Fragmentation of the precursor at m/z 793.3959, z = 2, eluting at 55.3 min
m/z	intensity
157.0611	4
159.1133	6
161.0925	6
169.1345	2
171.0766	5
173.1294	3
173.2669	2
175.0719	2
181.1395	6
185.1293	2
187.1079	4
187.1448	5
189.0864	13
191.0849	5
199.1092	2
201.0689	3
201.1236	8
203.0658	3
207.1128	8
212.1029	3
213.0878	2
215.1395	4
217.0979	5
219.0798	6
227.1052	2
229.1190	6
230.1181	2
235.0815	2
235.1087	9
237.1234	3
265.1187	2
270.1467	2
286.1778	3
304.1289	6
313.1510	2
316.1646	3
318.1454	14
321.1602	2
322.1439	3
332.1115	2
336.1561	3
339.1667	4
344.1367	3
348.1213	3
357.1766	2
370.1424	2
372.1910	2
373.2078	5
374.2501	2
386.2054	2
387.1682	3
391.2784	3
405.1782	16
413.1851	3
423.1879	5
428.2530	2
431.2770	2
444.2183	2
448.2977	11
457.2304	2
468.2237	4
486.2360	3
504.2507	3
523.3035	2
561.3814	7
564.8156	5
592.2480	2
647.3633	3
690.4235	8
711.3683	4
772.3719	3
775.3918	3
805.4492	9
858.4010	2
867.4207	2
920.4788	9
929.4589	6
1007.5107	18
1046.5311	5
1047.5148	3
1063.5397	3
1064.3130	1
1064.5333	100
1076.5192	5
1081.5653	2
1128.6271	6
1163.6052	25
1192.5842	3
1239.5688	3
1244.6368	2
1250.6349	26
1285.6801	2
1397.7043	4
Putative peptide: TSFSVGSDDELGPIR[Label:13C(6)]
How sure: near certain
Molecular formula: C61[13C]6H106N18O26
Calculated monoisotopic mass: 1584.7727 Da
Error: +2.9 ppm
Intensity explained: 63%
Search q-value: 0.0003
Species: Homo sapiens
Neutral mass: 1584.777 Da
Order not shown by the fragments: T1-S2, P13-I14
Fragment annotation: y10 (1064.53), y12 (1250.63), y11 (1163.61), y9 (1007.51), b4-H2O (405.18), b3-H2O (318.15), b2 (189.09), y4 (448.30), internal SF (235.11), y8 (920.48), y7 (805.45), y6 (690.42), internal SF-CO (207.11), y5 (561.38), y1 (181.14), a2 (161.09), internal SV-CO (159.11), b4 (423.19), y10-H2O (1046.53), b2-H2O (171.08), internal SF-H2O (217.10), y13 (1397.70), internal SV (187.11), b3 (336.16), y3 (391.28), y10-NH3 (1047.51), internal SD (203.07), internal SD-CO (175.07), y3-NH3 (374.25)

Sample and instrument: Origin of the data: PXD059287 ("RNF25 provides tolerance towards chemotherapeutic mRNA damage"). The sample comes from Homo sapiens. Proteins were digested with trypsin. MS/MS on Q Exactive Plus, fragmentation by HCD.